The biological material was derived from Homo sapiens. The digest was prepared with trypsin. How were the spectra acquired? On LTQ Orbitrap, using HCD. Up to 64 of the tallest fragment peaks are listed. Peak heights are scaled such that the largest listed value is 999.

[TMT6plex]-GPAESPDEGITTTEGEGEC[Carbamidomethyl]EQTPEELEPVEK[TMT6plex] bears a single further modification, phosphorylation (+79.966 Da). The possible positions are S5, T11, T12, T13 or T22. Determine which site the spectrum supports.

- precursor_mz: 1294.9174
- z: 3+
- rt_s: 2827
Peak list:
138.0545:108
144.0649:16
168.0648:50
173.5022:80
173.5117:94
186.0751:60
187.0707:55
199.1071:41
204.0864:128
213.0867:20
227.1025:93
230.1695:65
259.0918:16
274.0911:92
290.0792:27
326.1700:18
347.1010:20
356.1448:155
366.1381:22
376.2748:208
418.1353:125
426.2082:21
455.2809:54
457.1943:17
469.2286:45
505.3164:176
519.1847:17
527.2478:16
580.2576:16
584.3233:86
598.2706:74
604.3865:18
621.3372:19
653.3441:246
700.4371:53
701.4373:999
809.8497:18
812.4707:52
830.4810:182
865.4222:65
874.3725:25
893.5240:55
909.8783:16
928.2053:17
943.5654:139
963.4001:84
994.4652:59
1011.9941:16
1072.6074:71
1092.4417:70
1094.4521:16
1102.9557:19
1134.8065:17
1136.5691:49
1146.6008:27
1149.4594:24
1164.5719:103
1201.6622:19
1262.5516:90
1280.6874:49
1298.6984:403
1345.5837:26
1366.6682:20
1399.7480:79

The fragment evidence, b(7) at 963.4001, b(8) at 1092.4417 and b(10) at 1262.5516, agrees with S5 but not with T11. When tested against b(7) at 963.4001, b(8) at 1092.4417 and b(10) at 1262.5516, the placement at S5 holds and the placement at T12 does not. The ions b(7) at 963.4001, b(8) at 1092.4417 and b(10) at 1262.5516 fit S5 and not T13. Modified at S5: [TMT6plex]-GPAES[Phospho]PDEGITTTEGEGEC[Carbamidomethyl]EQTPEELEPVEK[TMT6plex].

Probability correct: 99%
Peaks accounted for: {"int EG": 187.0707, "int TP": 199.1071, "int PD": 213.0867, "int PE": 227.1025, "whole tag": 230.1695, "int EE": 259.0918, "int EC[Carbamidomethyl]": 290.0792, "int EPV": 326.1700, "int GEC[Carbamidomethyl]": 347.1010, "int PEE": 356.1448, "y(1)": 376.2748, "int C[Carbamidomethyl]EQ": 418.1353, "b(3)": 455.2809, "int TPEE": 457.1943, "int PEEL": 469.2286, "y(2)": 505.3164, "int C[Carbamidomethyl]EQT": 519.1847, "b(4)": 584.3233, "int PEELE": 598.2706, "y(3)": 604.3865, "b(5)-H3PO4": 653.3441, "y(4)": 701.4373, "y(5)-H2O": 812.4707, "y(5)": 830.4810, "b(7)-H3PO4": 865.4222, "y(6)": 943.5654, "b(7)": 963.4001, "b(8)-H3PO4": 994.4652, "y(7)": 1072.6074, "b(8)": 1092.4417, "b(9)": 1149.4594, "b(10)-H3PO4": 1164.5719, "b(10)": 1262.5516, "y(9)-H2O": 1280.6874, "y(9)": 1298.6984, "b(11)-H2O": 1345.5837, "b(12)-H3PO4": 1366.6682, "y(10)": 1399.7480}